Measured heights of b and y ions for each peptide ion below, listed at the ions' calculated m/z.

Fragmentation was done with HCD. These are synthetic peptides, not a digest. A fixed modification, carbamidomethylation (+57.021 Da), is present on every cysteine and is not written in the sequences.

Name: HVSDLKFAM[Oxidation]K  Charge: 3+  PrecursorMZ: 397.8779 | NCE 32
```
147.113  0.20 y1
237.135  0.93 b2
294.148  0.18 y2
320.678  0.13 y5++
324.167  0.06 b3
365.185  0.24 y3
377.220  0.11 y6++
414.224  0.06 b7++
439.194  1.00 b4
449.743  0.03 b8++
478.250  0.06 y8++
512.254  0.56 y4
527.784  0.02 y9++
552.278  0.18 b5
640.349  0.18 y5
680.373  0.03 b6
```

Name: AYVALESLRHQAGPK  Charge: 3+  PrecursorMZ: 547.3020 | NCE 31
```
147.113  0.06 y1
235.108  0.33 b2
244.166  0.09 y2
301.187  0.06 y3
334.176  0.06 b3
372.224  0.03 y4
405.213  0.02 b4
497.283  0.07 y9++
500.283  0.02 y5
561.804  0.09 y10++
618.346  0.27 y11++
637.342  0.03 y6
653.865  0.91 y12++
698.870  0.01 b13++
703.399  1.00 y13++
784.931  0.07 y14++
793.443  0.01 y7
906.527  0.01 y8
993.559  0.02 y9
1122.601  0.01 y10
```

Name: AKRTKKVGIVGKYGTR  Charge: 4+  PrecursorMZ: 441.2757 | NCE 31
```
175.119  0.09 y1
248.629  0.19 y4++
276.167  0.05 y2
293.195  0.09 b5++
312.677  0.07 y5++
333.188  0.72 y3
341.188  0.09 y6++
356.240  0.05 b3
357.243  0.35 b6++
390.722  0.16 y7++
393.240  0.05 y11+++
406.777  0.28 b7++
422.950  0.09 b12+++
435.288  0.12 b8++
447.264  0.05 y8++
475.775  0.40 y9++
477.305  0.09 b13+++
491.830  0.33 b9++
496.251  1.00 y4
521.654  0.05 y14+++
525.309  0.26 y10++
541.364  0.33 b10++
564.353  0.05 y15+++
569.875  0.37 b11++
585.383  0.19 b5
589.356  0.07 y11++
624.346  0.07 y5
633.922  0.23 b12++
681.368  0.26 y6
713.478  0.05 b6
780.436  0.09 y7
```